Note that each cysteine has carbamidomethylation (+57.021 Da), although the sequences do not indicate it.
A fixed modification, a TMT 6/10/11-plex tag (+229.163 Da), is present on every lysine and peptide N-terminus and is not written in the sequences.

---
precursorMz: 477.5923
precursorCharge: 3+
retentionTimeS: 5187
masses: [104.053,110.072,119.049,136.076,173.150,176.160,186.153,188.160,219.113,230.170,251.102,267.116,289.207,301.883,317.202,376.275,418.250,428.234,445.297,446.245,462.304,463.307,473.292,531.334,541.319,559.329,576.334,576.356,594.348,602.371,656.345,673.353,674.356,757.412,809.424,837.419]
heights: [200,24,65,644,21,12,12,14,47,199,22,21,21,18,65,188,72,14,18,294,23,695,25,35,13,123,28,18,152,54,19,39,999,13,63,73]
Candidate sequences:
#1 SELDYMSK (prob. 99%)
Modified residues: only the fixed ones; Formula: C57[13C]8H105N11[15N]2O20S; Precursor error: +1.5 ppm; Matched intensity: 90%; Backbone bonds with an ion: 7 of 7; Protein's organism: Mus musculus; Order not fixed by the main ion series: none
Matched peaks: 674.356 [b4] | 463.307 [y2] | 136.076 [immonium Y] | 446.245 [b2] | 104.053 [immonium M] | 230.170 [cleaved tag] | 376.275 [y1] | 594.348 [y3] | 559.329 [b3] | 837.419 [b5] | 418.250 [a2] | 317.202 [b1] | 809.424 [a5] | 531.334 [a3] | 576.334 [y3-18] | 289.207 [a1] | 656.345 [b4-18] | 445.297 [y2-18] | 428.234 [b2-18] | 757.412 [y4] | 541.319 [b3-18]

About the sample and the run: The sample originates from Mus musculus. Recorded for this sample: material: heart; mixed conditions: sexes and strains or genotypes in one TMT set; fraction: 3. Enzymatic digestion was performed using trypsin. These are HCD spectra acquired on Q Exactive HF.